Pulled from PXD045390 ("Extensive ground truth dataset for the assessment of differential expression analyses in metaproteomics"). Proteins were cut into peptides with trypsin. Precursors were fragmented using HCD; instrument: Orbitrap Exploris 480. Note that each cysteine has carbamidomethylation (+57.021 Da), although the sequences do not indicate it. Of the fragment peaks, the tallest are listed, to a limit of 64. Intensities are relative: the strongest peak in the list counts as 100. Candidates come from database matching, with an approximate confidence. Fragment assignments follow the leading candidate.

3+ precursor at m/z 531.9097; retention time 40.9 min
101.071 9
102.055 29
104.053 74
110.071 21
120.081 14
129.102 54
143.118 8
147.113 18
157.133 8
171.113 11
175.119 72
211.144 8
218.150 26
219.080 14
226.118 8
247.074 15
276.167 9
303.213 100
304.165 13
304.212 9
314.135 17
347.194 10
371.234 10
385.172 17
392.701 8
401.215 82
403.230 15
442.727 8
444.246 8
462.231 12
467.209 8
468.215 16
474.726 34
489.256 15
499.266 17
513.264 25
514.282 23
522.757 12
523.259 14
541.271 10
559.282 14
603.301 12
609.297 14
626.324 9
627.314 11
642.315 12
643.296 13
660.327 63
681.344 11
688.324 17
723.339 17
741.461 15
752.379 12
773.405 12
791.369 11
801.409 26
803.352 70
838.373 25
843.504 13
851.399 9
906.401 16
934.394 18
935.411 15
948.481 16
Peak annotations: {"175.119": "y1 +R", "304.165": "y2 +E", "403.230": "y3 +V", "660.327": "y5 +EQ", "791.369": "y6 +M", "906.401": "y7 +D", "559.282": "b5", "688.324": "b6 +E", "803.352": "b7 +D", "934.394": "b8 +M", "642.315": "y5-H2O", "643.296": "y5-NH3", "120.081": "b2-NH3^2", "541.271": "b5-H2O", "101.071": "Imm-Q", "102.055": "Imm-E", "104.053": "Imm-M"}
Assignment: RVESSEDMEQVER
Certainty: 0.99
Other possibilities: none
PTMs: none
Molecular formula: C62H104N20O27S
Monoisotopic mass: 1592.7100 Da
Mass error: -1.7 ppm
Neutral mass: 1592.707 Da